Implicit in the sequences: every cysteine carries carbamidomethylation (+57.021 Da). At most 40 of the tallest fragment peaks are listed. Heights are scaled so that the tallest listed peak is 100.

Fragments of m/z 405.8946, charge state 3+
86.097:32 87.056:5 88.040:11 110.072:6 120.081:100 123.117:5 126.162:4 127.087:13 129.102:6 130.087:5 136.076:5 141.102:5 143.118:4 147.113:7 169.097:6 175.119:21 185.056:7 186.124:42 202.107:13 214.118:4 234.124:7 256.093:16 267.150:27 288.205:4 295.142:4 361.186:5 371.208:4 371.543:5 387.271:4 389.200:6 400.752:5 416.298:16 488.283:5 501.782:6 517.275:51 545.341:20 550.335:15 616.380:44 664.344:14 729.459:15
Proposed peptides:
- NVDSALAELRK (confidence 99%)
Formula: C51H90N16O18
Theoretical neutral mass: 1214.6619 Da
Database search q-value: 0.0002
From protein: Dehydrogenase/reductase 4 (Dhrs4, Q9VRJ4)
Position in protein: 107-117
Organism: Drosophila melanogaster
Precursor neutral mass: 1214.662 Da
Residues whose order the peaks leave open: N1-V2, D3-S4, L9-R10
Peaks accounted for: 616.380 (y5), 186.124 (a2), 86.097 (immonium L/I), 545.341 (y4), 416.298 (y3), 729.459 (y6), 88.040 (immonium D), 147.113 (y1), 501.782 (y9++), 129.102 (y1-H2O), 400.752 (y7++), 130.087 (y1-NH3), 87.056 (a1), 214.118 (b2)

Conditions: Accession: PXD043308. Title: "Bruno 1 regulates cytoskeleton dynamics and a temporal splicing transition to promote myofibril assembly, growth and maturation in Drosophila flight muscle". The specimen is from Drosophila melanogaster. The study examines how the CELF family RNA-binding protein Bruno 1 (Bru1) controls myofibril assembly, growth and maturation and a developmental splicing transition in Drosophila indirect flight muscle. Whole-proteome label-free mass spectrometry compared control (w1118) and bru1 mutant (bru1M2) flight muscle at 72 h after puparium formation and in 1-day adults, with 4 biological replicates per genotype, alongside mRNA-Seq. Sample conditions: material: flight muscle. Protein cleavage by trypsin. The measurements used Q Exactive HF as the mass spectrometer and HCD for fragmentation.